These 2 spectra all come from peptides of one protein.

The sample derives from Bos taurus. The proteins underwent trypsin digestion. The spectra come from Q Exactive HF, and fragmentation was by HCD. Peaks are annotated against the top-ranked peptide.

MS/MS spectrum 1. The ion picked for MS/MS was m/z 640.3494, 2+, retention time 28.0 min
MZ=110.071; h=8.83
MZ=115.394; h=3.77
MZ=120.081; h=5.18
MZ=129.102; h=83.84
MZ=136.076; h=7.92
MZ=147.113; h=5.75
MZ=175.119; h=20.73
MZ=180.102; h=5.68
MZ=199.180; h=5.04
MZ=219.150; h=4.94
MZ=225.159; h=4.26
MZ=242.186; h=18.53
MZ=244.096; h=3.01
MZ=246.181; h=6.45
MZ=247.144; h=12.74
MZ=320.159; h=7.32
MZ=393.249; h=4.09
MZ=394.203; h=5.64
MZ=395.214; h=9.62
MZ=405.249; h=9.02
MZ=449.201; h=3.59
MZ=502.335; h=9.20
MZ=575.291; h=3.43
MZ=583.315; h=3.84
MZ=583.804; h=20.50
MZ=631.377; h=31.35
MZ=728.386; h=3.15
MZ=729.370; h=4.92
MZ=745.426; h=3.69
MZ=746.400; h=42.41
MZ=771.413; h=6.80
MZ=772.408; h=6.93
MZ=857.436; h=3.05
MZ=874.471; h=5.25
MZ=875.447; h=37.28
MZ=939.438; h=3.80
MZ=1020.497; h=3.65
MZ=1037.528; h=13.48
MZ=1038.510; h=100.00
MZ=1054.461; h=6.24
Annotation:
175.119 y1+ +R
502.335 y4+ +LTL
631.377 y5+ +E
746.400 y6+ +N(+0.98)
875.447 y7+ +E
1038.510 y8+ +Y
583.804 y9++ +K
242.186 b2+ +LK
405.249 b3+ +Y
728.386 y6-H2O+
729.370 y6-NH3+
857.436 y7-H2O+
1020.497 y8-H2O+
575.291 y9-NH3++
225.159 b2-NH3+
136.076 Y immonium
Match: LKYEN(+0.98)ELTLR (confidence 0.99)

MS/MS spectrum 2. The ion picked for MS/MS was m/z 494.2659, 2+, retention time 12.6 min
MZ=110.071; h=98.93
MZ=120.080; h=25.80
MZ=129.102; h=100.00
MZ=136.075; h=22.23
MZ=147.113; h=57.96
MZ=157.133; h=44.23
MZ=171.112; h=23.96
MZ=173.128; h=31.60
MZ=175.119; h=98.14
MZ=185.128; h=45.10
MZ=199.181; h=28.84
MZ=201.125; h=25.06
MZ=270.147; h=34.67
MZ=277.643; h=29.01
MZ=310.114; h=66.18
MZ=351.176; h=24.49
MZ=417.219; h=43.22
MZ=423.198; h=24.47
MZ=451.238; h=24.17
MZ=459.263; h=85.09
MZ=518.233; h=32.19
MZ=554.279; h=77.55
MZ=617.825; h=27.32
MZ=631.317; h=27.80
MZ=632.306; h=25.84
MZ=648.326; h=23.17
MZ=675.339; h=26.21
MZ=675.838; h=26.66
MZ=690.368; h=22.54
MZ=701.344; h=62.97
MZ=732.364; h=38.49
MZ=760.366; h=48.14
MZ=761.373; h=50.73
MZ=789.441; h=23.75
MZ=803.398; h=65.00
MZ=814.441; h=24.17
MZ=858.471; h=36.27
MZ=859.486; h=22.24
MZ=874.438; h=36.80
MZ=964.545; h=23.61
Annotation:
175.119 y1+ +R
518.233 y4+ +DNN
631.317 y5+ +I
732.364 y6+ +T
803.398 y7+ +A
874.438 y8+ +A
185.128 b2+ +LA
157.133 a2+
Match: LAATIDNNR (confidence 0.99)

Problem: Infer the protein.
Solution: IF rod domain-containing protein (KRT13, A0A3Q1LJB2).

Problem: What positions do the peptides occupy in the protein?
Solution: LAATIDNNR (163-171), LKYENELTLR (188-197).

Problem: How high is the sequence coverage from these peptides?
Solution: 19 of its 415 residues (5%).